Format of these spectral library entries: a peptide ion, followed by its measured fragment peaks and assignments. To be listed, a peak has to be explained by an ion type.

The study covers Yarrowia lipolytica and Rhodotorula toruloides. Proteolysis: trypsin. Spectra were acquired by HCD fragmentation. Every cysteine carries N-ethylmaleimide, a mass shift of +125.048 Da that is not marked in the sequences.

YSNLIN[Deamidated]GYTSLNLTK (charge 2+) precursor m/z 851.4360
136.08 13 immonium Y
200.14 7 internal NL-CO
202.08 4 internal SN
223.11 4 a2+
228.13 5 internal NL
248.16 8 y2+
251.10 4 b2+
315.17 5 internal SNL
347.13 7 b3-H2O+
365.15 29 b3+
428.25 6 internal SNLI
450.23 19 a4+
475.29 5 y4+
478.23 25 b4+
591.31 7 b5+
675.41 11 y6+
706.33 4 b6+
776.45 18 y7+
939.51 8 y8+
996.53 28 y9+
1111.56 100 y10+
1224.64 59 y11+
1337.73 11 y12+
Confidence: 0.99